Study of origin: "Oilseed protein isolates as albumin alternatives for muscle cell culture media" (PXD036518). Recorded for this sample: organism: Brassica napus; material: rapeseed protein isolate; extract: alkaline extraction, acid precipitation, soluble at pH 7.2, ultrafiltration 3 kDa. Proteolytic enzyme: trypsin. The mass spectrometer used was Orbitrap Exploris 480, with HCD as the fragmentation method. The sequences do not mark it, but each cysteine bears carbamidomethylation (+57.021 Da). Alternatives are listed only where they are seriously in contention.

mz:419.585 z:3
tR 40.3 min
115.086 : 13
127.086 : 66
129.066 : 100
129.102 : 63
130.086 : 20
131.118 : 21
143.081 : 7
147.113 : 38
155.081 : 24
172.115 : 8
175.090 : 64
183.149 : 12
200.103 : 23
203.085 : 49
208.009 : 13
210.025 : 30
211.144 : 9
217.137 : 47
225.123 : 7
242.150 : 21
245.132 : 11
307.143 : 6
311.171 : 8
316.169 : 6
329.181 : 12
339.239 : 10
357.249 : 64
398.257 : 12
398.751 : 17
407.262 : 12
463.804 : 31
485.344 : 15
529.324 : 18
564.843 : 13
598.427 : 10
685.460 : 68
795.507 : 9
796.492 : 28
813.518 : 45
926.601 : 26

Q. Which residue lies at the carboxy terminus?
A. Lysine [K].

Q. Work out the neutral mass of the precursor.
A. Neutral mass = 3 × (m/z − 1.00728) = 1255.733 Da.

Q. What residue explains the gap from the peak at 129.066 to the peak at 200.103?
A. The peaks are 71.037 apart, matching alanine (A) with residue mass 71.037.

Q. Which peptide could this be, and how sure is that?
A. GAAMLQSLKPIK - confident

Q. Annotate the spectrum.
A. AA-CO internal at 115.086, b2 at 129.066, y1-H2O at 129.102, y1-NH3 at 130.086, AA internal at 143.081, y1 at 147.113, AM-CO internal at 175.090, PI-CO internal at 183.149, b3 at 200.103, AM internal at 203.085, PI internal at 211.144, ML-CO internal at 217.137, LQ internal at 242.150, ML internal at 245.132, LQS-H2O internal at 311.171, AML internal at 316.169, LQS internal at 329.181, y3-H2O at 339.239, y3 at 357.249, y7-H2O++ at 398.257, y7-NH3++ at 398.751, y7++ at 407.262, y8++ at 463.804, y4 at 485.344, y9++ at 529.324, y10++ at 564.843, y5 at 598.427, y6 at 685.460, y7-H2O at 795.507, y7-NH3 at 796.492, y7 at 813.518, y8 at 926.601

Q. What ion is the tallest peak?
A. Assignment for m/z 129.066: b2, i.e. the first 2 residues (GA), charge 1+.

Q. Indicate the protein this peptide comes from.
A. BnaAnng05720D protein (BnaAnng05720D, A0A078HPD4, Brassica napus), residues 35 to 46.

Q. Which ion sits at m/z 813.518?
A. Ion: y7. m/z: 813.518. Corresponds to the last 7 residues (QSLKPIK), charge 1+.

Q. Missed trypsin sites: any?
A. No.